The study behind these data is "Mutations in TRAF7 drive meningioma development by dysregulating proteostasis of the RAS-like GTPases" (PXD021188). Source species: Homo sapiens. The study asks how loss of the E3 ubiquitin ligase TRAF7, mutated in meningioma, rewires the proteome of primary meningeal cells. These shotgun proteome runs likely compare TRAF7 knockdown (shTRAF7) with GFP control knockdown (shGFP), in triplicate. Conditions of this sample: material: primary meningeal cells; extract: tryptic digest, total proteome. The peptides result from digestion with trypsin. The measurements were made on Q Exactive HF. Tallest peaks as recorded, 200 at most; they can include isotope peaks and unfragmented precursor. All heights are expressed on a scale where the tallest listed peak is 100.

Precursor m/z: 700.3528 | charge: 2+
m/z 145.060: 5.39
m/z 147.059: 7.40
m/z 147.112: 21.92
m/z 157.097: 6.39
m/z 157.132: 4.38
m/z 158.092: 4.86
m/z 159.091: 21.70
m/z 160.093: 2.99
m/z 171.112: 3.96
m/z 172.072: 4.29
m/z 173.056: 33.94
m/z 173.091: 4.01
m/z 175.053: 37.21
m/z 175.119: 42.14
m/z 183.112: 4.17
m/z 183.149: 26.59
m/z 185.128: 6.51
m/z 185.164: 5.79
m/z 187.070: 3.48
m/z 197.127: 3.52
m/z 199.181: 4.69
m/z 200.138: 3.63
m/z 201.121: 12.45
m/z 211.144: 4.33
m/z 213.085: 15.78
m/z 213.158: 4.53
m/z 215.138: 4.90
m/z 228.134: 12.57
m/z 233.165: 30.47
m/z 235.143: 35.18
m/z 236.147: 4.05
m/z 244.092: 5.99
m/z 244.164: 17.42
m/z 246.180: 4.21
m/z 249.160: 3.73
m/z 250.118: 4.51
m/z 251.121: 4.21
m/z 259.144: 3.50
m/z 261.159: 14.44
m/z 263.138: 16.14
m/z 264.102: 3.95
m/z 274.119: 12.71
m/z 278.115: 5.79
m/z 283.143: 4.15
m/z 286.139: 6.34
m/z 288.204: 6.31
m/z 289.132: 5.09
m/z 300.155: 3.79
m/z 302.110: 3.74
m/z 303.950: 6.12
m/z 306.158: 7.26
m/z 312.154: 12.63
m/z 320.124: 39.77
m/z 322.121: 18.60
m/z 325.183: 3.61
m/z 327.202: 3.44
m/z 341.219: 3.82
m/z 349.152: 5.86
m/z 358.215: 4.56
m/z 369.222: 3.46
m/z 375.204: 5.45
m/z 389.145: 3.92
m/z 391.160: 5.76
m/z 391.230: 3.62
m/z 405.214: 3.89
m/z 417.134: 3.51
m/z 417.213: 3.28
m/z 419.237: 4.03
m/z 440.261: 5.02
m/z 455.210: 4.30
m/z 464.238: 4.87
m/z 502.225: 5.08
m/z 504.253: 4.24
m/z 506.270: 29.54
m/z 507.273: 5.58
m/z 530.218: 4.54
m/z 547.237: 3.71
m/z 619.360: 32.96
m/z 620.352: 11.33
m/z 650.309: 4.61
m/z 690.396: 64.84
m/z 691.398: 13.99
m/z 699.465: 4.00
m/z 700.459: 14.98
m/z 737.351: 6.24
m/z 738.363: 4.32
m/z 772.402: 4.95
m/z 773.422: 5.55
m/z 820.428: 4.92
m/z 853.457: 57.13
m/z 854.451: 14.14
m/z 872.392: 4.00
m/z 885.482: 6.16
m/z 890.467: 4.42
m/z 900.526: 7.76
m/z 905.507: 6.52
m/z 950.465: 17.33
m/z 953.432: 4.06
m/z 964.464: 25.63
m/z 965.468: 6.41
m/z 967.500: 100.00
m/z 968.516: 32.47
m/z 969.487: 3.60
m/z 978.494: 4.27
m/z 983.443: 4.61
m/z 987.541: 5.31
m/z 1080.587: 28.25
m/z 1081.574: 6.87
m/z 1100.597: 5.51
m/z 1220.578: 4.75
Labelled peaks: 145.060 [a2]; 157.132 [int AL-CO]; 158.092 [y1-NH3]; 173.056 [b2]; 175.119 [y1]; 183.112 [int LS-H2O]; 185.128 [int AL]; 200.138 [int LN-CO]; 201.121 [int LS]; 228.134 [int LN]; 233.165 [int FL-CO]; 250.118 [int NY-CO]; 261.159 [int FL]; 278.115 [int NY]; 289.132 [y2-NH3]; 302.110 [b3-H2O]; 306.158 [y2]; 320.124 [b3]; 349.152 [int NYA]; 375.204 [int FLN]; 419.237 [y3]; 506.270 [y4]; 507.273 [y4 13C]; 530.218 [b5-NH3]; 619.360 [y5]; 690.396 [y6]; 691.398 [y6 13C]; 853.457 [y7]; 950.465 [y8-NH3]; 967.500 [y8]; 1080.587 [y9]
Best hit: GDFLNYALSLMR
Confidence: confident, 99%
Modifications: none
Chemical formula: C63H98N16O18S
Theoretical neutral mass: 1398.6966 Da
Explained intensity: 49%
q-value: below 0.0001
Source protein: E3 ubiquitin-protein ligase UBR5 (UBR5, O95071)
Species: Homo sapiens
Precursor neutral mass: 1398.691 Da